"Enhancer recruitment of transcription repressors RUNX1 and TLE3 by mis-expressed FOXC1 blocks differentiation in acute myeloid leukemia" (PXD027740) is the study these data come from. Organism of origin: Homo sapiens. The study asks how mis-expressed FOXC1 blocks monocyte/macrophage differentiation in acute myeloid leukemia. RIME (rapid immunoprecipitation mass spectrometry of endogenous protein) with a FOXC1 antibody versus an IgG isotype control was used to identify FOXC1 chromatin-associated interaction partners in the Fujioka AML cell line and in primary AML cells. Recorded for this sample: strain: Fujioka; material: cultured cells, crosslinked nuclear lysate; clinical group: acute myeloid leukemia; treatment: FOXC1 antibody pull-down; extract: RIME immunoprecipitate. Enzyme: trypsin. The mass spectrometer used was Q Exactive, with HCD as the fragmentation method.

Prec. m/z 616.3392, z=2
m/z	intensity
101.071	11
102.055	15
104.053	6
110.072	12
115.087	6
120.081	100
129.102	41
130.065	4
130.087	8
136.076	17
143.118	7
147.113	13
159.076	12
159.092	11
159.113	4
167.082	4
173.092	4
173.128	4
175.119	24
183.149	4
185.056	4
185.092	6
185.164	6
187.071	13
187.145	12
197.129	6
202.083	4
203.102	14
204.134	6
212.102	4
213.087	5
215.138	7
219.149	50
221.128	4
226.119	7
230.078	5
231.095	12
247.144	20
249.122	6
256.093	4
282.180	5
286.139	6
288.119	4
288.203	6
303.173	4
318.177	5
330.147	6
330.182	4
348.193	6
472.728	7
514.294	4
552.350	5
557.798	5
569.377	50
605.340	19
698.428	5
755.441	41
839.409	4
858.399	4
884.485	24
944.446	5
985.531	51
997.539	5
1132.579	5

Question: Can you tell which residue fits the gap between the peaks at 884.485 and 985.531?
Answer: The gap amounts to 101.046; the matching residue is threonine (T) at residue mass 101.048.

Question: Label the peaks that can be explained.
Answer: 102.055 -> Imm-E, 120.081 -> Imm-F, 159.076 -> int. EG-CO, 175.119 -> y1, 187.071 -> int. EG, 203.102 -> int. TE-CO, 213.087 -> int. TE-H2O, 219.149 -> a2, 221.128 -> int. FT-CO, 231.095 -> int. TE, 247.144 -> b2, 249.122 -> int. FT, 282.180 -> int. PLA, 288.119 -> int. TEG, 288.203 -> y2, 330.182 -> b3-H2O, 348.193 -> b3, 552.350 -> y5-NH3, 557.798 -> y10-H2O++, 569.377 -> y5, 755.441 -> y7, 884.485 -> y8, 985.531 -> y9

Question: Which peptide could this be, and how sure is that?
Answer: VFTEGEPLALR - 0.99

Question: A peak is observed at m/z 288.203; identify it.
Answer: m/z: 288.203 | Ion: y2 | Description: the last 2 residues (LR), charge 1+

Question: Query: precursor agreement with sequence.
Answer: Calc. m/z 616.3377, error +2.4 ppm.

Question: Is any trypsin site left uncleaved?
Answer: Count: 0.

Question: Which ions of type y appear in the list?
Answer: y1, y2, y5, y7, y8 and y9.